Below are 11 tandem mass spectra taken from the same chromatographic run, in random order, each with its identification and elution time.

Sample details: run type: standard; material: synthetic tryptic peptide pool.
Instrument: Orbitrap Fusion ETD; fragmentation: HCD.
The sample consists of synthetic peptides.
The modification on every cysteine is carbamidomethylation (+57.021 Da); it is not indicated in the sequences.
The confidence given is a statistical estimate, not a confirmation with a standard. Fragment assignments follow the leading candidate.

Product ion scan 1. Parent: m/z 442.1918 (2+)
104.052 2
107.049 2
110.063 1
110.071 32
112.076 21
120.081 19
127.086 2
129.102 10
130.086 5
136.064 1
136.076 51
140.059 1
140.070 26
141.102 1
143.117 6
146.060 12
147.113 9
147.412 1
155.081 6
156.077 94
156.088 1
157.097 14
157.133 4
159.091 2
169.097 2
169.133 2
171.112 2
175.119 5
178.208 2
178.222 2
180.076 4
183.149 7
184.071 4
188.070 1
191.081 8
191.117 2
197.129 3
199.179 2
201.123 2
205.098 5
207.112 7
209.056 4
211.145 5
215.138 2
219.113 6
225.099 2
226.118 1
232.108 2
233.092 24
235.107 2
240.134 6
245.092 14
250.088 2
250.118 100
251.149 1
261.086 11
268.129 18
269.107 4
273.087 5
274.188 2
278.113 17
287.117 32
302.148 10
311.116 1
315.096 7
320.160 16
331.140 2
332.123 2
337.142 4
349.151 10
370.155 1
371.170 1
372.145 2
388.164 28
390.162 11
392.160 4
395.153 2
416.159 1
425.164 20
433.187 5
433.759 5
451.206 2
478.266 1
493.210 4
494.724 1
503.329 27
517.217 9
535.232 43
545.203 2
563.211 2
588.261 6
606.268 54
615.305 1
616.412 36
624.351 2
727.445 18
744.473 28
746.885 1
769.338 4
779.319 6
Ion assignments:
156.077	y1
287.117	y2
388.164	y3
535.232	y4
606.268	y5
769.338	y6
278.113	b2
349.151	b3
269.107	y2-H2O
370.155	y3-H2O
517.217	y4-H2O
588.261	y5-H2O
261.086	b2-NH3
331.140	b3-H2O
332.123	b3-NH3
250.118	a2
433.187	parent-H2O^2+
191.117	AF-CO internal
205.098	TM-CO internal
207.112	YA-CO internal
219.113	AF internal
233.092	TM internal
235.107	YA internal
302.148	AFT-H2O internal
320.160	AFT internal
451.206	AFTM internal
104.052	immonium M
110.071	immonium H
120.081	immonium F
136.076	immonium Y
Rank 1: NYAFTMH
Confidence: confident
tR = 29.7 min

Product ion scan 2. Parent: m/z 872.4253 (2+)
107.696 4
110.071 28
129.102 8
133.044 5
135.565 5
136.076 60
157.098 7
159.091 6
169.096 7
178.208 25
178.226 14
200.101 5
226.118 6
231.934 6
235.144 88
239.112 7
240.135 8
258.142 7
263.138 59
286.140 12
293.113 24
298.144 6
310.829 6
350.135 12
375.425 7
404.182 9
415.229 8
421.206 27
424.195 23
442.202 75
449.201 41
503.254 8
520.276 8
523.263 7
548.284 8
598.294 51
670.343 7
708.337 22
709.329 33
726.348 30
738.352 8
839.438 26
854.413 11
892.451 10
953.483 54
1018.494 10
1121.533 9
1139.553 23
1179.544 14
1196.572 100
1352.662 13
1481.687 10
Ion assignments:
442.202	y4
598.294	y6
726.348	y7
839.438	y8
953.483	y9
1139.553	y10
1196.572	y11
1352.662	y13
263.138	b2
449.201	b4
1018.494	b9
424.195	y4-H2O
523.263	y5-H2O
708.337	y7-H2O
709.329	y7-NH3
1121.533	y10-H2O
1179.544	y11-NH3
235.144	a2
421.206	a4
129.102	GV-CO internal
157.098	GV internal
239.112	HT internal
286.140	EGV internal
293.113	YE internal
350.135	YEG internal
110.071	immonium H
136.076	immonium Y
159.091	immonium W
Rank 1: VYEGVGWNIQGVHTQG
Confidence: confident
tR = 36.9 min

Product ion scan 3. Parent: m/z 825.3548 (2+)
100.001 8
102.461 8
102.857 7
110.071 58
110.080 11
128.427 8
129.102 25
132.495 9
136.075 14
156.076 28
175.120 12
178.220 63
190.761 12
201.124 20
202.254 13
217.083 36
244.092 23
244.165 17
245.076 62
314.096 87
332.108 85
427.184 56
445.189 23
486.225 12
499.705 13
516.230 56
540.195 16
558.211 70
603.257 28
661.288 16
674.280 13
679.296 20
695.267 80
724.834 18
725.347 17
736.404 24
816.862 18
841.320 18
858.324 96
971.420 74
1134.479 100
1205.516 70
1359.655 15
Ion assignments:
156.076	y1
558.211	y4
695.267	y5
858.324	y6
971.420	y7
1134.479	y8
1205.516	y9
603.257	y9^2+
245.076	b2
332.108	b3
445.189	b4
516.230	b5
679.296	b6
540.195	y4-H2O
841.320	y6-NH3
314.096	b3-H2O
427.184	b4-H2O
661.288	b6-H2O
217.083	a2
201.124	SL internal
110.071	immonium H
136.075	immonium Y
Rank 1: DESLAYIYHCQNH
Confidence: confident
tR = 30.5 min

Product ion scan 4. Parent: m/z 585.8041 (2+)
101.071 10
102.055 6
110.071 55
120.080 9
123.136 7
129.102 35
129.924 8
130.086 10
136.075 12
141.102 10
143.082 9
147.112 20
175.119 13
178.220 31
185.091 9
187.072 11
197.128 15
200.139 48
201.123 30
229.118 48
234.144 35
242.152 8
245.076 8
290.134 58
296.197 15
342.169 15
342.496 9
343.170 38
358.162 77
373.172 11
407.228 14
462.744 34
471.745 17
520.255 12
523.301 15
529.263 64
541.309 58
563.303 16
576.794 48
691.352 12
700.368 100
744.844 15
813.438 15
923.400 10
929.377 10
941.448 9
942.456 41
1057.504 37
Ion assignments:
147.112	y1
234.144	y2
563.303	y5
700.368	y6
813.438	y7
407.228	y7^2+
471.745	y8^2+
1057.504	y9
529.263	y9^2+
229.118	b2
358.162	b3
129.102	y1-H2O
130.086	y1-NH3
342.169	y6-NH3^2+
462.744	y8-H2O^2+
520.255	y9-H2O^2+
691.352	b6-H2O
201.123	a2
576.794	parent-H2O^2+
245.076	DE internal
102.055	immonium E
110.071	immonium H
Rank 1: LDEIHTEVSK
Confidence: confident
tR = 19.5 min

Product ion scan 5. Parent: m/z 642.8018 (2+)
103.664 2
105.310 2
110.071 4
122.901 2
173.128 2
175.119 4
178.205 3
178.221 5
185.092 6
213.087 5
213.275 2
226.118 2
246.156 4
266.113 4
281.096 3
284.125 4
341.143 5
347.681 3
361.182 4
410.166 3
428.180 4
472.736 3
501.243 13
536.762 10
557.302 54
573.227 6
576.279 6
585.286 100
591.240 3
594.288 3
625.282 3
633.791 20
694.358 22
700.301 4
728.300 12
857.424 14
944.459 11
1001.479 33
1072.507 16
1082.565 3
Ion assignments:
175.119	y1
361.182	y3
557.302	y5
694.358	y6
347.681	y6^2+
857.424	y7
944.459	y8
472.736	y8^2+
1001.479	y9
501.243	y9^2+
1072.507	y10
536.762	y10^2+
585.286	y11^2+
213.087	b2
284.125	b3
341.143	b4
428.180	b5
591.240	b6
728.300	b7
576.279	y11-H2O^2+
266.113	b3-H2O
410.166	b5-H2O
573.227	b6-H2O
185.092	a2
700.301	a7
633.791	parent-H2O^2+
226.118	PAG internal
110.071	immonium H
Rank 1: DPAGSYHPVGER
Confidence: confident
tR = 15.9 min

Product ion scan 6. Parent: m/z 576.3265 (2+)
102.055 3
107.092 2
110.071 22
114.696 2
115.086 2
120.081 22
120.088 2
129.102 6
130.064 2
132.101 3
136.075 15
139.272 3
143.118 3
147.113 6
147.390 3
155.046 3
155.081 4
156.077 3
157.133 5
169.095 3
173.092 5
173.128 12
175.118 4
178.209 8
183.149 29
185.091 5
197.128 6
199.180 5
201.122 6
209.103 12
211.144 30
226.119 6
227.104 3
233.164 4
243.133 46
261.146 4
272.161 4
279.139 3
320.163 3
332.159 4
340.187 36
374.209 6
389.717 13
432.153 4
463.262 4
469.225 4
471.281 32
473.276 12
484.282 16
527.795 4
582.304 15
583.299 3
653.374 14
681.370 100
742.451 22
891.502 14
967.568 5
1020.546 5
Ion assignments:
132.101	y1
261.146	y2
471.281	y4
209.103	b2
469.225	b4
582.304	b5
681.370	b6
389.717	b7^2+
891.502	b8
1020.546	b9
243.133	y2-H2O
653.374	a6
169.095	AP internal
183.149	PI-CO internal
197.128	VP internal
211.144	PI internal
332.159	APY internal
340.187	PIE internal
374.209	PYL internal
473.276	PYLV internal
102.055	immonium E
110.071	immonium H
136.075	immonium Y
583.299	b5 M+1
Rank 1: HAPYLVPIEL
Confidence: confident
tR = 49.8 min

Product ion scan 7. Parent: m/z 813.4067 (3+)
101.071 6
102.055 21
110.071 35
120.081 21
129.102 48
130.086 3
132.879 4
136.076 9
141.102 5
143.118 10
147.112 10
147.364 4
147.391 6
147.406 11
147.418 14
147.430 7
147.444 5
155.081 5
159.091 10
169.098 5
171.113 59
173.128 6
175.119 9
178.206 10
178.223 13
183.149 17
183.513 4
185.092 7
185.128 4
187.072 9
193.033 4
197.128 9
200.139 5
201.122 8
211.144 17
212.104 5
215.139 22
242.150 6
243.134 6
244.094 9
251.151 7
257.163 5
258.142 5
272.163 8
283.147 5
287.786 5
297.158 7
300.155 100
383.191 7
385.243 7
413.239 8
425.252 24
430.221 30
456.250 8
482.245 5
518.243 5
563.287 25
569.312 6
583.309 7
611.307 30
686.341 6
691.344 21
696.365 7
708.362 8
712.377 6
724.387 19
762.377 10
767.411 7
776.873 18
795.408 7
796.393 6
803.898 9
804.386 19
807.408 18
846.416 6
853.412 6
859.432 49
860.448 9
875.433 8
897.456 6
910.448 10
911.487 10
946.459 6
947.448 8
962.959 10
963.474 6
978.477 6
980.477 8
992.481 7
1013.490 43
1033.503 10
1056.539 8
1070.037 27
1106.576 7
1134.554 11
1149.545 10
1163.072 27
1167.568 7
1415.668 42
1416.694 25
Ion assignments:
563.287	y4
691.344	y6
762.377	y7
859.432	y8
430.221	y8^2+
946.459	y9
1033.503	y10
1415.668	y14
708.362	y14^2+
776.873	y15^2+
897.456	y17^2+
962.959	y18^2+
1013.490	y19^2+
1070.037	y20^2+
1134.554	y21^2+
1163.072	y22^2+
171.113	b2
300.155	b3
413.239	b4
143.118	a2
272.163	a3
385.243	a4
807.408	parent-H2O^3+
141.102	PA-CO internal
169.098	PA internal
185.092	SP internal
187.072	GE internal
197.128	PV internal
200.139	AK internal
215.139	LT internal
242.150	QL internal
243.134	EL internal
251.151	LH internal
257.163	GAK internal
297.158	PAGA internal
383.191	PVAD internal
425.252	PAGAK internal
101.071	immonium Q
102.055	immonium E
110.071	immonium H
159.091	immonium W
860.448	y8 M+1
963.474	y18^2+ M+1
1416.694	y14 M+1
Rank 1: LGELTMQLHPVADSSPAGAKWTE
Confidence: confident
tR = 39.9 min

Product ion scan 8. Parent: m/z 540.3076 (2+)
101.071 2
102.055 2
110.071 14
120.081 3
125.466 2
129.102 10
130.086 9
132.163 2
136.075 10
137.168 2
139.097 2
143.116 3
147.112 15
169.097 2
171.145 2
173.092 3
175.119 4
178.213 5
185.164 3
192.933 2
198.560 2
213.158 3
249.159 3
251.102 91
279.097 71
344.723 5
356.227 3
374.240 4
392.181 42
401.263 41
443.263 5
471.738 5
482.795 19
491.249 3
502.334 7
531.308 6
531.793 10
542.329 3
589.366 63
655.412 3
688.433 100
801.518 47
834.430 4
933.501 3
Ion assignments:
147.112	y1
374.240	y3
502.334	y4
589.366	y5
688.433	y6
344.723	y6^2+
801.518	y7
401.263	y7^2+
482.795	y8^2+
279.097	b2
392.181	b3
491.249	b4
834.430	b7
933.501	b8
129.102	y1-H2O
130.086	y1-NH3
356.227	y3-H2O
251.102	a2
531.308	parent-H2O^2+
531.793	parent-NH3^2+
185.164	LV-CO internal
213.158	LV internal
443.263	VSKQ internal
101.071	immonium Q
136.075	immonium Y
Rank 1: DYLVSKQVK
Confidence: confident
tR = 20.3 min

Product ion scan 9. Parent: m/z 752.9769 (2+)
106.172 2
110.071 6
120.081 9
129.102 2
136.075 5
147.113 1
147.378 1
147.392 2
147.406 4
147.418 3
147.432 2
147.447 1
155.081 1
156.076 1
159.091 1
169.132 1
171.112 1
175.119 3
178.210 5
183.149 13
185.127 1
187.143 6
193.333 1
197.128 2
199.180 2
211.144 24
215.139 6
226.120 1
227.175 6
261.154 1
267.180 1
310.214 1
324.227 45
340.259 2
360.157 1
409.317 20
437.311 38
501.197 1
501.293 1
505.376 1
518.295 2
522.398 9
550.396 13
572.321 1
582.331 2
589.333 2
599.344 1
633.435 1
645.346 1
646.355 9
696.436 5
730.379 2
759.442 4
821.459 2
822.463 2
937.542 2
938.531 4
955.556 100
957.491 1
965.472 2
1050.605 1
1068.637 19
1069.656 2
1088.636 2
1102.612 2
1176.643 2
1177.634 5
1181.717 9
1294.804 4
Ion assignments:
147.113	y1
261.154	y2
518.295	y5
589.333	y6
646.355	y7
759.442	y8
955.556	y10
1068.637	y11
1181.717	y12
1294.804	y13
696.436	y14^2+
211.144	b2
324.227	b3
437.311	b4
550.396	b5
129.102	y1-H2O
937.542	y10-H2O
938.531	y10-NH3
183.149	a2
409.317	a4
522.398	a5
169.132	PV-CO internal
171.112	LG internal
197.128	PV internal
199.180	LL-CO internal
227.175	LL internal
310.214	LPV internal
340.259	LLL internal
633.435	PLLLPV internal
1069.656	y11 M+1
Rank 1: LPLLLPVLGAGSLNK
Confidence: confident
tR = 56.6 min

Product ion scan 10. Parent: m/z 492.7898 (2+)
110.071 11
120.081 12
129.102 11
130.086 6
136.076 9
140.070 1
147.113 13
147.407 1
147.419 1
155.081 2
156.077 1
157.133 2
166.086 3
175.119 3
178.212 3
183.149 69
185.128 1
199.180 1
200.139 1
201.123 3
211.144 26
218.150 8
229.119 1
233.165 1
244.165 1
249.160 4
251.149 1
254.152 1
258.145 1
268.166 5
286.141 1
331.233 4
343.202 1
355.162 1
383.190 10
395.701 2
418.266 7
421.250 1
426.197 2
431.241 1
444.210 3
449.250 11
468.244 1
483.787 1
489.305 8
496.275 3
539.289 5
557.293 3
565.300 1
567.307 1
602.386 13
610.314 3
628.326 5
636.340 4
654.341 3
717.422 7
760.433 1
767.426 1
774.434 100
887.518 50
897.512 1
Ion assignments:
147.113	y1
218.150	y2
331.233	y3
418.266	y4
489.305	y5
602.386	y6
717.422	y7
774.434	y8
887.518	y9
211.144	b2
268.166	b3
383.190	b4
496.275	b5
567.307	b6
654.341	b7
767.426	b8
129.102	y1-H2O
130.086	y1-NH3
200.139	y2-H2O
201.123	y2-NH3
636.340	b7-H2O
183.149	a2
483.787	parent-H2O^2+
157.133	IA-CO internal
185.128	IA internal
229.119	DI internal
286.141	LGD internal
343.202	ASLA internal
Rank 1: PLGDIASLAK
Confidence: confident
tR = 36.2 min

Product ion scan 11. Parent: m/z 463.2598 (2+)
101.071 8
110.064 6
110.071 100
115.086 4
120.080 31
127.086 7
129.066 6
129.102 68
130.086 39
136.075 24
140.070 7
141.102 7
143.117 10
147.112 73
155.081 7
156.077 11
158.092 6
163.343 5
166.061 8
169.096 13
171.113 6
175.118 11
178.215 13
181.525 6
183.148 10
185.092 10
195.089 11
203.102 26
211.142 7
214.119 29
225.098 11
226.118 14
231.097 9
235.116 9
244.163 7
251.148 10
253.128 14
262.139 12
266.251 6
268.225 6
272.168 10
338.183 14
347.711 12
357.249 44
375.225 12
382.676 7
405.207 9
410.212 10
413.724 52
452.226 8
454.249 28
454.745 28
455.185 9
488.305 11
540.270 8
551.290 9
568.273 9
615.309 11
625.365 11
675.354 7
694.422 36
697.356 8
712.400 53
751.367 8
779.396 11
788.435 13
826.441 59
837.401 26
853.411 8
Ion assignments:
147.112	y1
262.139	y2
375.225	y3
488.305	y4
625.365	y5
712.400	y6
826.441	y7
413.724	y7^2+
214.119	b2
551.290	b5
779.396	b7
129.102	y1-H2O
130.086	y1-NH3
405.207	y7-NH3^2+
454.249	parent-H2O^2+
454.745	parent-NH3^2+
225.098	SH internal
251.148	HL internal
338.183	SHL internal
452.226	NSHL internal
110.071	immonium H
Rank 1: VNSHLLDK
Confidence: confident
tR = 17.3 min